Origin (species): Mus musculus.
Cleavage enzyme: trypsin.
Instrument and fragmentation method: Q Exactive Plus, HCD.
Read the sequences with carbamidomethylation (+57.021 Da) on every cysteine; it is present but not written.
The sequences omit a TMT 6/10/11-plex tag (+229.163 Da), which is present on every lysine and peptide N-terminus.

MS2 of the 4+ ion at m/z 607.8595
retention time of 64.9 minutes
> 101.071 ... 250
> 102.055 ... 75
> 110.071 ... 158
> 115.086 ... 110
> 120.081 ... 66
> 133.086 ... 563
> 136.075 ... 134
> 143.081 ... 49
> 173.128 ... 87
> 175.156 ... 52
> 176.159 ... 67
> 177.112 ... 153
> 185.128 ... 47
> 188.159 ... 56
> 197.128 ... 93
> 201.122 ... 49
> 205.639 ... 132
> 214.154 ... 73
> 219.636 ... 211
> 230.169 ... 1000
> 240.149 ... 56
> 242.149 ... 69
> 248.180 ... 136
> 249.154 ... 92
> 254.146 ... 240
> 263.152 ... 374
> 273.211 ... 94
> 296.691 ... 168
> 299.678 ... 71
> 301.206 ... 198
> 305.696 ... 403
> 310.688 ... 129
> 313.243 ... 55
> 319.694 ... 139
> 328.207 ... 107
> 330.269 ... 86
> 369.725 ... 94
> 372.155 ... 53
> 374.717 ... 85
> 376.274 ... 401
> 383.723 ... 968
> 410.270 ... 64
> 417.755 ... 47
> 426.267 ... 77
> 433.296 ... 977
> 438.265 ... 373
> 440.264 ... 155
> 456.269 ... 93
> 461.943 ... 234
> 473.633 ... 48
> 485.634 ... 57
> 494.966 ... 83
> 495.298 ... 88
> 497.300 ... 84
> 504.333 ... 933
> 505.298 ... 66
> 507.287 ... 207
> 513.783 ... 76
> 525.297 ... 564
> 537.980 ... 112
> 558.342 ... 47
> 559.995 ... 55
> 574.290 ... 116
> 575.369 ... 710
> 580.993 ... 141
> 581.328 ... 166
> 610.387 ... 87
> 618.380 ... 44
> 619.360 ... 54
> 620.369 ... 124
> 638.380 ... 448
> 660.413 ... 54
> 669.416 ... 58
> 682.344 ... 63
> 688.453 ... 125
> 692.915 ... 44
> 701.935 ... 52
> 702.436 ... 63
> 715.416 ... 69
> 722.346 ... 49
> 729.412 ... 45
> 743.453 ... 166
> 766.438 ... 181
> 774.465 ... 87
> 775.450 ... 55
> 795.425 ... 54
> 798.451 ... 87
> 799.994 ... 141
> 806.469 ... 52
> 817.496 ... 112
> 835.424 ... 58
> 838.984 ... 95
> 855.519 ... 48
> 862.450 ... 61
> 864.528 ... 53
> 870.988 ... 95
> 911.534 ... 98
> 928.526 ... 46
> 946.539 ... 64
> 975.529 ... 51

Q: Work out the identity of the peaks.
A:
230.169 whole tag
433.296 y2
383.723 b5²⁺
504.333 y3
575.369 y4
525.297 b3
638.380 b4
376.274 y1
263.152 b3²⁺
438.265 b2
101.071 Q immonium
254.146 b3-H2O²⁺
461.943 b8³⁺
219.636 b2²⁺
507.287 b3-H2O
301.206 b1
766.438 b5
581.328 b11³⁺ 13C
743.453 y10-CH4SO²⁺
110.071 H immonium
440.264 b6²⁺
580.993 b11³⁺
319.694 b4²⁺
310.688 b4-H2O²⁺
688.453 y5
620.369 b4-H2O
537.980 b10³⁺
817.496 y6
115.086 internal-AA-CO
870.988 b11²⁺
273.211 a1
495.298 b9³⁺ 13C
173.128 internal-SI-CO
610.387 a4
374.717 b5-H2O²⁺
497.300 a3
494.966 b9³⁺
513.783 b7²⁺
102.055 E immonium
214.154 internal-IQ-CO
715.416 internal-KVEE
242.149 internal-IQ
505.298 internal-M[+15.9949]K
410.270 a2
946.539 y7
702.436 y9²⁺ 13C
775.450 y10²⁺
701.935 y9²⁺
806.469 b10²⁺
143.081 internal-AA
201.122 internal-SI
558.342 y4-NH3
185.128 internal-IA
928.526 y7-H2O
618.380 internal-IM[+15.9949]K

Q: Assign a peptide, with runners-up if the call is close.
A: AHSIQIM[+15.9949]KVEEIAAGK (99%)